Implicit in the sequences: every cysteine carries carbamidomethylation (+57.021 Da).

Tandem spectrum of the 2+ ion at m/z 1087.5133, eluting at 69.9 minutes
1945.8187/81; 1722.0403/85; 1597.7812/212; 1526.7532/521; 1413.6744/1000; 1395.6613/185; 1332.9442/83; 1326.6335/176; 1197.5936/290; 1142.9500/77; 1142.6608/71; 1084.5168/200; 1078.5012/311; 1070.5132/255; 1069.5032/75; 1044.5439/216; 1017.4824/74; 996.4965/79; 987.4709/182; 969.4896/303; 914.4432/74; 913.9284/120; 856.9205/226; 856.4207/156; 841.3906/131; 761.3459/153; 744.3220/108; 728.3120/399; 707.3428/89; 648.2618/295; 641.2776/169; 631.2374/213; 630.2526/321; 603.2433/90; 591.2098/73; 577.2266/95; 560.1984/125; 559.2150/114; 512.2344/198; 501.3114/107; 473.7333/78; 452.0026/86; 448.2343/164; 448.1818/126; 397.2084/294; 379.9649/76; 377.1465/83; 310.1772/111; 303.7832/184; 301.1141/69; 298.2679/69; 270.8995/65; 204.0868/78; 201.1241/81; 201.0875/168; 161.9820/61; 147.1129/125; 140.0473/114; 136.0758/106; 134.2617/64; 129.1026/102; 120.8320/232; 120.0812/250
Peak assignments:
- y12, 1413.6744
- y13, 1526.7532
- y6, 728.3120
- b6-H2O, 630.2526
- prec-H2O(2+), 1078.5012
- y8, 969.4896
- b6, 648.2618
- y3, 397.2084
- y10, 1197.5936
- imm. F, 120.0812
- y15(2+) 13C, 856.9205
- b6-NH3, 631.2374
- y14, 1597.7812
- y9, 1084.5168
- y4, 512.2344
- y12-H2O, 1395.6613
- y17(2+), 987.4709
- y11, 1326.6335
- y5, 641.2776
- b2, 201.0875
- y15(2+), 856.4207
- b7, 761.3459
- y7, 841.3906
- int(AFDN), 448.1818
- y1, 147.1129
- b5-NH3, 560.1984
- y16(2+), 913.9284
- b5-H2O, 559.2150
- y2, 310.1772
- b7-NH3, 744.3220
- imm. Y, 136.0758
- y1-H2O, 129.1026
- b5, 577.2266
- y12(2+), 707.3428
- int(FDN), 377.1465
- int(IS), 201.1241
- int(DNA), 301.1141
ID: EAFDNAISELDKLSEDSYK, very high, 99%
Modified residues: none
Elemental formula: C94H144N22O37
Monoisotopic mass: 2173.0063 Da
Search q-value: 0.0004
Protein match: 14-3-3-like protein (LOC116304787, A0A6P8IWK4)
Residues: 200-218

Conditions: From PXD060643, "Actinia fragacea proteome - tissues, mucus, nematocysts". Material from Actinia fragacea was analysed. The sample: extract: SDT buffer protein extract, trypsin digest. The proteins had been digested by trypsin. For these measurements the instrument was Q Exactive HF and fragmentation was done by HCD.